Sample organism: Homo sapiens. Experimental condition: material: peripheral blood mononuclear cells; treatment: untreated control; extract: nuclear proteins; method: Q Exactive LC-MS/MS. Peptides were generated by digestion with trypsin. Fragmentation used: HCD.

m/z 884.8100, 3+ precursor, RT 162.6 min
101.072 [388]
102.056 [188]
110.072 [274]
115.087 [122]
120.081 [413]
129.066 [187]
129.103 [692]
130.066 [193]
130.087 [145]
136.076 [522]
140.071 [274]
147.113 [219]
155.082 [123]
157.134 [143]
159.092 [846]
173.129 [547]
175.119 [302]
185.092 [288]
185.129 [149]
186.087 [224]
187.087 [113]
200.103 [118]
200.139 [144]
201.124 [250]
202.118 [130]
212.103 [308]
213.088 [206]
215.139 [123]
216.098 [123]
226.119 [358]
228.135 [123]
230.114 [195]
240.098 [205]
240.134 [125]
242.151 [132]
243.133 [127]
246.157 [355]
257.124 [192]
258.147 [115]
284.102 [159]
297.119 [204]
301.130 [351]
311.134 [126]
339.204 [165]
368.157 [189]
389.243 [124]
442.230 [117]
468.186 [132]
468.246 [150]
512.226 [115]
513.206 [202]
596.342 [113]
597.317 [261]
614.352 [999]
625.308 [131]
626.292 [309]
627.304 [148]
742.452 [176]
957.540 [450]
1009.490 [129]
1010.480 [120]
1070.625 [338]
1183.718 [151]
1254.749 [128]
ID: QTWNLQGQALEQAIISQKPQLEK with an M+1 precursor
Probability: 0.90
Runners-up: none close
PTMs: none
Protein: Tyrosine-protein kinase SYK (SYK, P43405)
Location: 134-156
Organism: Homo sapiens
Order not fixed by the main ion series: Q1-T2, W3-Q12, S16-Q17, P19-Q20, L21-E22
Explained peaks:
- 101.07: a_1
- 102.06: imm(E)
- 129.10: y_1-H2O
- 130.09: y_1-NH3
- 147.11: y_1
- 157.13: internal AL-CO
- 159.09: imm(W)
- 173.13: internal IS-CO
- 185.13: internal AL
- 186.09: internal QG
- 200.10: internal QA
- 200.14: internal NL-CO
- 201.12: internal IS
- 202.12: a_2
- 212.10: b_2-H2O
- 213.09: b_2-NH3
- 215.14: internal LE-CO
- 216.10: internal SQ
- 226.12: internal PQ
- 228.14: internal NL
- 230.11: b_2
- 242.15: internal LQ
- 243.13: internal LE
- 257.12: internal GQA
- 258.15: y_2-H2O
- 301.13: internal WN
- 339.20: internal PQL
- 389.24: y_3
- 442.23: internal QALE
- 468.25: internal PQLE
- 512.23: b_4-H2O
- 513.21: b_4-NH3
- 596.34: y_5-H2O
- 614.35: y_5
- 625.31: b_5-H2O
- 626.29: b_5-NH3
- 742.45: y_6
- 957.54: y_8
- 1009.49: b_9-H2O
- 1010.48: b_9-NH3
- 1070.63: y_9
- 1183.72: y_10
- 1254.75: y_11